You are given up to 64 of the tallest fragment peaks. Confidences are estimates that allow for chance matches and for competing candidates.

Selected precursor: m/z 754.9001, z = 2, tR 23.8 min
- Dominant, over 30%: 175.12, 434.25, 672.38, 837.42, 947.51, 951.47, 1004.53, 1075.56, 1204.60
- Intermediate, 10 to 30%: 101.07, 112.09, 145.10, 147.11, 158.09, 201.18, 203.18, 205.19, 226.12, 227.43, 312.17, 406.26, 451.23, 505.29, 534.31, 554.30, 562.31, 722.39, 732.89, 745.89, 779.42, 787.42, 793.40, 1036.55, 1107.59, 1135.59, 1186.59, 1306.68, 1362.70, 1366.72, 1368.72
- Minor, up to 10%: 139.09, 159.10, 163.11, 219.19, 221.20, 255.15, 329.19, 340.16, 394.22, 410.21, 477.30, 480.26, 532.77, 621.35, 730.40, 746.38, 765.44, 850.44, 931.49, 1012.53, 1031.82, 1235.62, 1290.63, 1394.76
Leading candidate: (+304.21)-EAGPAGPAGPAGPR
Certainty: 90%
Modifications: an iTRAQ 8-plex tag on the N-terminus
Monoisotopic mass: 1507.8050 Da
Precursor error: -12.8 ppm
Backbone bonds with an ion: 10 of 13
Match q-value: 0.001
Termini: one end was not made by the enzyme
Assignments: 112.09 (Imm-R-NH3), 158.09 (y1-NH3), 175.12 (y1), 226.12 (internal-AGP), 255.15 (y2-NH3), 312.17 (y3-NH3), 329.19 (y3), 406.26 (a1), 434.25 (b1), 451.23 (internal-PAGPAG), 477.30 (a2), 480.26 (y5-NH3), 505.29 (b2), 534.31 (a3), 554.30 (y6), 562.31 (b3), 722.39 (y8), 730.40 (b5), 745.89 (precursor-H2O++), 779.42 (y9), 787.42 (b6), 850.44 (y10), 947.51 (y11), 1004.53 (y12), 1012.53 (b9), 1075.56 (y13)

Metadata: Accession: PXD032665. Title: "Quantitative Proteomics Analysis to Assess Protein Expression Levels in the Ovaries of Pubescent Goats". The biological source of the sample is Capra hircus. Sample conditions: strain: Anhui white goat; material: ovary; itraq mix: prepubertal and pubertal ovaries. Digestion: trypsin. For these measurements the instrument was Q Exactive HF.